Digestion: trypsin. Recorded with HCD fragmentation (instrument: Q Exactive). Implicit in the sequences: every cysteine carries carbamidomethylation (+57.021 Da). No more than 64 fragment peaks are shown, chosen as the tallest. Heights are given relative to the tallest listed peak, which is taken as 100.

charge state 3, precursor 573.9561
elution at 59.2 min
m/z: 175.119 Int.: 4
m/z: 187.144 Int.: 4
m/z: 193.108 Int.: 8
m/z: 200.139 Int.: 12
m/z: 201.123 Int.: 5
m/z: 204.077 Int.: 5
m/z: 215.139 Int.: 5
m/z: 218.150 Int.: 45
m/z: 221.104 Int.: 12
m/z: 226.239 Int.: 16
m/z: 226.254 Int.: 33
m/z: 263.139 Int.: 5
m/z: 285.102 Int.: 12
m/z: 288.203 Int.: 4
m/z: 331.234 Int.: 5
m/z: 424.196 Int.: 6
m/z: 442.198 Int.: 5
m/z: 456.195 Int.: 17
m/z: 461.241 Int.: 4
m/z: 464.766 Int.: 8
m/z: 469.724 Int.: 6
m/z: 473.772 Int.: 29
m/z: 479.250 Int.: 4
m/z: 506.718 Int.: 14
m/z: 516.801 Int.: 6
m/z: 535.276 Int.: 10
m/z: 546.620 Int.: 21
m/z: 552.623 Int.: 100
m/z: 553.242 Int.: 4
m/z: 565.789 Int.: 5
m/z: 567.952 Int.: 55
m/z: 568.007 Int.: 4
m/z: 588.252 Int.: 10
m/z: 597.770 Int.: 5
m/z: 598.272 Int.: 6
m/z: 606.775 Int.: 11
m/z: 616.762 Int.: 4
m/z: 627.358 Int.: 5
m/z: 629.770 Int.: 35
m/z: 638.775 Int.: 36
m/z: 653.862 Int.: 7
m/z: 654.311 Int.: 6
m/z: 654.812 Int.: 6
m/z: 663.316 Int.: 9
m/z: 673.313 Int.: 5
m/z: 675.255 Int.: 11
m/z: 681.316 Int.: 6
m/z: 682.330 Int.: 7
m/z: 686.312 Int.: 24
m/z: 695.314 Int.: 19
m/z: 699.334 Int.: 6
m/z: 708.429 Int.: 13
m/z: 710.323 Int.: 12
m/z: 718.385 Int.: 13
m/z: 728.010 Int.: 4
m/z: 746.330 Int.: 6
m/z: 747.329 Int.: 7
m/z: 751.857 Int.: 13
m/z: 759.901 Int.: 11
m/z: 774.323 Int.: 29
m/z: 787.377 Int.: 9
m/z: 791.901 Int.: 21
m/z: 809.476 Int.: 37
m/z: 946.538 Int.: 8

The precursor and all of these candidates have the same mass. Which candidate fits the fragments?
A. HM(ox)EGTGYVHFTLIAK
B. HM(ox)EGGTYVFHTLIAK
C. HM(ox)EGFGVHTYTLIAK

C (HM(ox)EGFGVHTYTLIAK).

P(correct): 0.99
Peak annotations: internal-TL-CO 187.144 | y2-H2O 200.139 | y2-NH3 201.123 | internal-TL 215.139 | y2 218.150 | b2-CH4SO 221.104 | b2 285.102 | y3 331.234 | b8 2+ 456.195 | y8-H2O 2+ 464.766 | y8 2+ 473.772 | internal-TYTL 479.250 | b9 2+ 506.718 | prec-CH4SO 3+ 552.623 | prec-H2O 3+ 567.952 | b10 2+ 588.252 | b11-H2O 2+ 629.770 | b11 2+ 638.775 | y12 2+ 653.862 | b6 675.255 | b12-H2O 2+ 686.312 | b12 2+ 695.314 | y6 708.429 | b7-CH4SO 710.323 | y13 2+ 718.385 | a7 746.330 | b13 2+ 751.857 | y14-CH4SO 2+ 759.901 | b7 774.323 | b14 2+ 787.377 | y14 2+ 791.901 | y7 809.476 | y8 946.538